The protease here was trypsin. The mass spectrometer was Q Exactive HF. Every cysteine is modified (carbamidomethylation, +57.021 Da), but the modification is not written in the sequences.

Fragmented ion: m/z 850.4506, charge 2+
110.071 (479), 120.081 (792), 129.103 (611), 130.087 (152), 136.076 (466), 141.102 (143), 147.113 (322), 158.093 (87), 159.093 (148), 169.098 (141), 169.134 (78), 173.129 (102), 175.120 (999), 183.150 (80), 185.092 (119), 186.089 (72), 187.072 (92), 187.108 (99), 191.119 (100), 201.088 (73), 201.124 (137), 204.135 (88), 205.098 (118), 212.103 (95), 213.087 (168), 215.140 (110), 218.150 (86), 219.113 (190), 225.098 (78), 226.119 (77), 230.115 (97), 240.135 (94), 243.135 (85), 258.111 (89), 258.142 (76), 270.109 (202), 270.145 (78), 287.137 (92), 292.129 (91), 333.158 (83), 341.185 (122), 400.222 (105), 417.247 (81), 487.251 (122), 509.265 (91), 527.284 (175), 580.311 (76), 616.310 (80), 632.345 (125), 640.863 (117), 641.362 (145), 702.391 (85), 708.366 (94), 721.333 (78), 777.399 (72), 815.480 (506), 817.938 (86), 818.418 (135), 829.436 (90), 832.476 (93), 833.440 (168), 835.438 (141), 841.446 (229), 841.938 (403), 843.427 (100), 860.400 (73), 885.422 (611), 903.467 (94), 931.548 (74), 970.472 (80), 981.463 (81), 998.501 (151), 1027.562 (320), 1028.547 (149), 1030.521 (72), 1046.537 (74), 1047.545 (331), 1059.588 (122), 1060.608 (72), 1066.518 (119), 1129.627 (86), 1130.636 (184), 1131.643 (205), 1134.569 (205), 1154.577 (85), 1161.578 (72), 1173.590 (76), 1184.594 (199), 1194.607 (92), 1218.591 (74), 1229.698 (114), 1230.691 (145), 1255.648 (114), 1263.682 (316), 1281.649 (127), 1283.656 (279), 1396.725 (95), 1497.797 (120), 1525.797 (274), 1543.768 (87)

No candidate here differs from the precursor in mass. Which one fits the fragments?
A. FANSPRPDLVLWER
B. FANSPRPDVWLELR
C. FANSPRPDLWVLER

C, i.e. FANSPRPDLWVLER. Matches among the b and y ions: 11 for A, 10 for B and 14 for C.

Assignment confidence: 99%
Labelled peaks:
120.081	Imm-F
158.093	y1-NH3
159.093	Imm-W
175.120	y1
191.119	a2
219.113	b2
287.137	y2-NH3
333.158	b3
400.222	y3-NH3
417.247	y3
632.345	y10-NH3²⁺
640.863	y10²⁺
641.362	y10²⁺ iso1
702.391	y5
815.480	y6
841.446	precursor-H2O²⁺
841.938	precursor-NH3²⁺
885.422	b8
998.501	b9
1027.562	y8
1184.594	b10
1263.682	y10-NH3
1283.656	b11
1396.725	b12
1497.797	a13
1525.797	b13